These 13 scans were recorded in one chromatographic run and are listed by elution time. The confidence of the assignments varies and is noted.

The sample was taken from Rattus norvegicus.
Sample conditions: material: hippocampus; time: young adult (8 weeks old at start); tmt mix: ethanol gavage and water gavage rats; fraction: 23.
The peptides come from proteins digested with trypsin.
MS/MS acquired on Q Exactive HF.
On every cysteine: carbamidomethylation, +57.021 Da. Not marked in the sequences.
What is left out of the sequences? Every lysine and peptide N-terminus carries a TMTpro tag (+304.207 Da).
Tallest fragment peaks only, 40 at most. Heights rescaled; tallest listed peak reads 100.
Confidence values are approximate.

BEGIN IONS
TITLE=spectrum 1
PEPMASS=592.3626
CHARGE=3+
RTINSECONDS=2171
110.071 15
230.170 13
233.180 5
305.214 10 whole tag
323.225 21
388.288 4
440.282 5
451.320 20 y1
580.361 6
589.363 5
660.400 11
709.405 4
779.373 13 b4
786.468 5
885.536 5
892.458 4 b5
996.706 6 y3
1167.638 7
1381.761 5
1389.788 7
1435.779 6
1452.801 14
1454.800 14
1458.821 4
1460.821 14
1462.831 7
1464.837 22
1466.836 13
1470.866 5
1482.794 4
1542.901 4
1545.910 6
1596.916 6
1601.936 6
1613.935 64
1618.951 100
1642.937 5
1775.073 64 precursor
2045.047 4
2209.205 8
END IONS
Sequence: TEEDLKK [leaning, 80%] / TEEDIKK [doubtful, 10%]
I/L variants: identical fragment masses.
Neutral mass: 1774.066 Da

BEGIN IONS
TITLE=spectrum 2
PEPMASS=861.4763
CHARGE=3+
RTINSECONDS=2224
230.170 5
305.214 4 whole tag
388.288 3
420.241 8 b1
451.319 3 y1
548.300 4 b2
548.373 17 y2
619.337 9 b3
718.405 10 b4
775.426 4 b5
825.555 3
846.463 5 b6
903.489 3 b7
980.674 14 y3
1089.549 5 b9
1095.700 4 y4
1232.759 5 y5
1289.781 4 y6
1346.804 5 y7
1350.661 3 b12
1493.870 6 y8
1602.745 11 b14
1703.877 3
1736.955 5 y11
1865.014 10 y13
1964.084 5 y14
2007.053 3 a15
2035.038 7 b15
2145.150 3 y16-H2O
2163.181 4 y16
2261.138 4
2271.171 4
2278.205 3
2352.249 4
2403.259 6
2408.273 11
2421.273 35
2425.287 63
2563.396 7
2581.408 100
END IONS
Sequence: DQAVGAGGEFGGHDKPK [confident, 99%]
Modifications: only the fixed ones
Mass error: +0.0 ppm
Bond coverage: 15 of 16
Neutral mass: 2581.407 Da

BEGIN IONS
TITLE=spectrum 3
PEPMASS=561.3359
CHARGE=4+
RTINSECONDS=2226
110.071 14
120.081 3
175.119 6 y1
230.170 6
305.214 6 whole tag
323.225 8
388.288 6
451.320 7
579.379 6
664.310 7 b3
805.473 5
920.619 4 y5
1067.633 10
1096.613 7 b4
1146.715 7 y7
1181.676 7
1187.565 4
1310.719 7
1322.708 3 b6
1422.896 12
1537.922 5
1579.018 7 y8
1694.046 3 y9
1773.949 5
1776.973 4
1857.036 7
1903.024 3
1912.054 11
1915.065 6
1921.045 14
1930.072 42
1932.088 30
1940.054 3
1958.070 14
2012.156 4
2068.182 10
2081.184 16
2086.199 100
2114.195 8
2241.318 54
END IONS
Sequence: EDDKPETVIKR [fairly confident, 90%]
Modifications: only the fixed ones
Mass error: -0.2 ppm
Bond coverage: 5 of 10
Neutral mass: 2241.314 Da

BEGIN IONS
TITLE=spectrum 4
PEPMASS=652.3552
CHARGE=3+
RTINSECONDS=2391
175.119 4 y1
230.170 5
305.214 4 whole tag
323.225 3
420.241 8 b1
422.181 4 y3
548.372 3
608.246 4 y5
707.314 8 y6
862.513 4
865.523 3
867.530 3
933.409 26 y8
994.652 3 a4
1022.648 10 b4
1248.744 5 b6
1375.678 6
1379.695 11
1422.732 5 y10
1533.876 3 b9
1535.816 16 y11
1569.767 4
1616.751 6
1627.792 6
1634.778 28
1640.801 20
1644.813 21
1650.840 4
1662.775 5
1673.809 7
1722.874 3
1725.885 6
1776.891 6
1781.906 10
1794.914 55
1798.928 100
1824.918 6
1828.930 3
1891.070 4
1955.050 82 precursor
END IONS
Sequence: DLGKPEVGECSR [confident, 99%]
Modifications: only the fixed ones
Mass error: -0.1 ppm
Bond coverage: 7 of 11
Neutral mass: 1954.044 Da

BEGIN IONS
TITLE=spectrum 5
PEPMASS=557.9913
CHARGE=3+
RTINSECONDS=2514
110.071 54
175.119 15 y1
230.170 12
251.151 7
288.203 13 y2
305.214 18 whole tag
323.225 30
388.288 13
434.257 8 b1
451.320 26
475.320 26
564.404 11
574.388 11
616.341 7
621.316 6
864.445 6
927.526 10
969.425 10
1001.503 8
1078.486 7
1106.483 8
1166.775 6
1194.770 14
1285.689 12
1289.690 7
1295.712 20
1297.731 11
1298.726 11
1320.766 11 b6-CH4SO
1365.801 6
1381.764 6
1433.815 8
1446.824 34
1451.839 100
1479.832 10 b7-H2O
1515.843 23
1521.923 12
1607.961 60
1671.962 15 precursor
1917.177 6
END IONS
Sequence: EKEELM[Oxidation]LR [fairly confident, 90%]
Modifications: oxidation on M6
Mass error: -0.1 ppm
Bond coverage: 3 of 7
Neutral mass: 1670.952 Da

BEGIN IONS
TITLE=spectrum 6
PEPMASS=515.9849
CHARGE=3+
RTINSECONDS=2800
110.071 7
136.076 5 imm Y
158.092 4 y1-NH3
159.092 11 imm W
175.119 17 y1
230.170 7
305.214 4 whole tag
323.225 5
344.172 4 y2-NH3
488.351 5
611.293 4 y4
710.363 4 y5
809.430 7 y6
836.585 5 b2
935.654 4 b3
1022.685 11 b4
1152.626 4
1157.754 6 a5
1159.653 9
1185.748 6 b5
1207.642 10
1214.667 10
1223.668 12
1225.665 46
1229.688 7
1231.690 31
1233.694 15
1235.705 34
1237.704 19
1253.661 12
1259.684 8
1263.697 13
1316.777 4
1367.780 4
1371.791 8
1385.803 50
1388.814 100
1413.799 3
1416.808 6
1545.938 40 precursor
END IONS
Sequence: KVVSYWR [fairly confident, 90%]
Modifications: only the fixed ones
Mass error: +0.3 ppm
Bond coverage: 6 of 6
Neutral mass: 1544.933 Da

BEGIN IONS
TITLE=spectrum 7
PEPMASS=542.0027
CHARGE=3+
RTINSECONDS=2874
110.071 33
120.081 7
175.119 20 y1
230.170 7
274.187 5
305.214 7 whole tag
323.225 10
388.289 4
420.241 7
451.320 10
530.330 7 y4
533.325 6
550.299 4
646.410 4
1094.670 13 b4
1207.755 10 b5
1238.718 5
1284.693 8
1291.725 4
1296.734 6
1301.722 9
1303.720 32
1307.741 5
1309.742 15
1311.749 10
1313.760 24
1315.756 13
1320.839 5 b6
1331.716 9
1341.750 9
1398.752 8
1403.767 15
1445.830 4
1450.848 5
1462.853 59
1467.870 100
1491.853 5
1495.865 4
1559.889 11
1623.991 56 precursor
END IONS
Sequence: EKVELLER [leaning, 80%]
Neutral mass: 1622.986 Da

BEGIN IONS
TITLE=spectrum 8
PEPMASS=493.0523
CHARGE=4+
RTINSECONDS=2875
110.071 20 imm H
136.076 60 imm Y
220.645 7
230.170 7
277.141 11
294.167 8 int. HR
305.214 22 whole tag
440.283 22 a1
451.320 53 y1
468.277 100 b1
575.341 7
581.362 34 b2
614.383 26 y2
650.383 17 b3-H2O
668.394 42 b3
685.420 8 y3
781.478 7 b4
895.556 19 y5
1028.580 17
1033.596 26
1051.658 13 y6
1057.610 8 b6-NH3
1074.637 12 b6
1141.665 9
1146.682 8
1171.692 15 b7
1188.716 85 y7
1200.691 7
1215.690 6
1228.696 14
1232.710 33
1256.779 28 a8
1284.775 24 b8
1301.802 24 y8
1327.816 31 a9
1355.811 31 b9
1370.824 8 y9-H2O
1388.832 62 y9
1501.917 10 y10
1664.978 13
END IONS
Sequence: YISIHRPLAYK [confident, 99%]
Modifications: only the fixed ones
Mass error: -0.3 ppm
Bond coverage: 10 of 10
Neutral mass: 1968.180 Da

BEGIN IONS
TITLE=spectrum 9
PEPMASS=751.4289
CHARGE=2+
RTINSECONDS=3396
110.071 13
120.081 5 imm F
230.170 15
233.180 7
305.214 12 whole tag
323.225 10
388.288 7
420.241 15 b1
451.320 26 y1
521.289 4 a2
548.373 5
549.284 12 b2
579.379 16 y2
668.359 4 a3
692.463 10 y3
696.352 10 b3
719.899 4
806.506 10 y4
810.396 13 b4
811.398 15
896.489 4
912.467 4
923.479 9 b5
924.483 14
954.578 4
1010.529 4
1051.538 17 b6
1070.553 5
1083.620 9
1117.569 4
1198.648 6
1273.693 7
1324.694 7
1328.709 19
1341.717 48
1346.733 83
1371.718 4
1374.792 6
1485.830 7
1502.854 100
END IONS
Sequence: DEFNLQK [confident, 99%]
Modifications: only the fixed ones
Mass error: -0.1 ppm
Bond coverage: 6 of 6
Neutral mass: 1500.843 Da

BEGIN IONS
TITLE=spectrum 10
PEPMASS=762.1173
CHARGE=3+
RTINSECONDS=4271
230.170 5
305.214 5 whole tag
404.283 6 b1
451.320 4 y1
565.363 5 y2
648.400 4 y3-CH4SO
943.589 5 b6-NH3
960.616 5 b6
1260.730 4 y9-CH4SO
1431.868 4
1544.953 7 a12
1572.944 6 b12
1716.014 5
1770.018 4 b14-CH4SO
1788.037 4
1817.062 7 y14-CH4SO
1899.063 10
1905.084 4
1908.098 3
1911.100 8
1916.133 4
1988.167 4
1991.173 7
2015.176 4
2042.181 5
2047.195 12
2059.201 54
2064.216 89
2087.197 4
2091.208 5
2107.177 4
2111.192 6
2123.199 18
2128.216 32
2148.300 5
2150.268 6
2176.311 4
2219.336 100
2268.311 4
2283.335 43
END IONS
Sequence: VSVTIRPGMTLLM[Oxidation]NK [leaning, 80%] / VSVTIRPGM[Oxidation]TLLMNK [doubtful, 5%]
The site of the modification is ambiguous.
Neutral mass: 2283.330 Da

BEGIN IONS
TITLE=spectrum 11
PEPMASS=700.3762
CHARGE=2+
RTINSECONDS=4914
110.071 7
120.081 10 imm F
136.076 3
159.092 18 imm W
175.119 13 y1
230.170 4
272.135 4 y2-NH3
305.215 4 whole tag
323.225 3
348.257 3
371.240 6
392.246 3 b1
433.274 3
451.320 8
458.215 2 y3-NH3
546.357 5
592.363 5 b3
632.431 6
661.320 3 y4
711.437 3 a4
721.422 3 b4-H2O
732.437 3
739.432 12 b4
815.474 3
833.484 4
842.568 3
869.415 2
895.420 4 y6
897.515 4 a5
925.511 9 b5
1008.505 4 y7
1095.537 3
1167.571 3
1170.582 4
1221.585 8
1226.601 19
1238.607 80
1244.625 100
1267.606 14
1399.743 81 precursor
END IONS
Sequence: SLSFWWNR [confident, 99%]
Modifications: only the fixed ones
Mass error: +0.7 ppm
Bond coverage: 6 of 7
Neutral mass: 1398.738 Da

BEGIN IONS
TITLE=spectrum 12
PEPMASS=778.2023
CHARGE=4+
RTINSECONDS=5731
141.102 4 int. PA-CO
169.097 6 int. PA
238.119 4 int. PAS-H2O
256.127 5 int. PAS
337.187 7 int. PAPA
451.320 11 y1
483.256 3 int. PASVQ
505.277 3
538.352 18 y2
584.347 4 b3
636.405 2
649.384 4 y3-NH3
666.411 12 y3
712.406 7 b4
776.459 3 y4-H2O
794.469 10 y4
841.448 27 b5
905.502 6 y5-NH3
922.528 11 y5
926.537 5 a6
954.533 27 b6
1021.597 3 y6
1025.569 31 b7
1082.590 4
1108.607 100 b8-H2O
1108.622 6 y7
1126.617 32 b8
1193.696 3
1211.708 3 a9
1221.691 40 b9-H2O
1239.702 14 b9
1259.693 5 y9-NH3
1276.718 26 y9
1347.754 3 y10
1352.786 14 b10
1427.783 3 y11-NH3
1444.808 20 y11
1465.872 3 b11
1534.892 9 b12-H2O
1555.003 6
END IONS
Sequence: HAAQELATLLLSLPAPASVQQQSK [confident, 99%]
Modifications: only the fixed ones
Mass error: +0.3 ppm
Bond coverage: 19 of 23
Neutral mass: 3108.780 Da

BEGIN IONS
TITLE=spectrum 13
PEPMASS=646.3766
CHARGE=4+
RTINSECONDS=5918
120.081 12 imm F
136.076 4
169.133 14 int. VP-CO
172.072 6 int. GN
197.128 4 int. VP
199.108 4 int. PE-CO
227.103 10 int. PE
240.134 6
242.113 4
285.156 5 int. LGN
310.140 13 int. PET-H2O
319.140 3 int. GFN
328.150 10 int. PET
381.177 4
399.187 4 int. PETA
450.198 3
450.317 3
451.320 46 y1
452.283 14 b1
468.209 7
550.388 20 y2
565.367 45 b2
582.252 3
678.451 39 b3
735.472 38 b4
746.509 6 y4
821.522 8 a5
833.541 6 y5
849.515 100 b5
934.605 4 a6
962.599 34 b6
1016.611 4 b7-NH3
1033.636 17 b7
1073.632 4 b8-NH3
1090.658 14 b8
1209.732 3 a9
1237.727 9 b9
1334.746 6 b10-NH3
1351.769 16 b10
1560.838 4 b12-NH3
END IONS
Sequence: FLLGNLAGFNPETASVPVK [confident, 99%]
Modifications: only the fixed ones
Mass error: +0.3 ppm
Bond coverage: 14 of 18
Neutral mass: 2581.477 Da